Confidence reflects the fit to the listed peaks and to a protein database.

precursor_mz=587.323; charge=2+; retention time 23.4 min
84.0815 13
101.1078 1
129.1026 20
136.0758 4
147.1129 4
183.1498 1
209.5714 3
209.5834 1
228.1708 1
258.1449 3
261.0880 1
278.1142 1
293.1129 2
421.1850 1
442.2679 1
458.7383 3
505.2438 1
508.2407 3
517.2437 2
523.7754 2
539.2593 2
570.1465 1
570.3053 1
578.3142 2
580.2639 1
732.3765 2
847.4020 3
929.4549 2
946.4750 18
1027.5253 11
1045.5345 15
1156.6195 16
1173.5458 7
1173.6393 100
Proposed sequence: KVVDRWNEK
Confidence: almost certain, 99%
Mods: none | Formula: C52H84N16O15 | Matched intensity: 79% | Cleavages seen: 5 of 8 | Protein's organism: Homo sapiens | Order not fixed by the main ion series: R5-E8
What each peak is: 84.0815 -> imm. K-17 | 101.1078 -> a1 | 129.1026 -> y1-18 | 147.1129 -> y1 | 228.1708 -> b2 | 258.1449 -> y2-18 | 442.2679 -> b4 | 578.3142 -> p-18^2 | 732.3765 -> y5 | 847.4020 -> y6 | 929.4549 -> y7-17 | 946.4750 -> y7 | 1027.5253 -> b8 | 1045.5345 -> y8 | 1173.6393 -> p

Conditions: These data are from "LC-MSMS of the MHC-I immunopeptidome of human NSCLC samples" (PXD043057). The sample was sourced from Homo sapiens. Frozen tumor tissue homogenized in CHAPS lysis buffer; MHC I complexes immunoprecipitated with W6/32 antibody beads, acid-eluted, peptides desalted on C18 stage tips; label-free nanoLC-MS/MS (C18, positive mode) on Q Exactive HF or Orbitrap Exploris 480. Conditions of this sample: material: lung tumor tissue; clinical group: non-small cell lung carcinoma; extract: MHC class I immunoprecipitation (W6/32), eluted peptides. Peptides analyzed as is, no protease digest.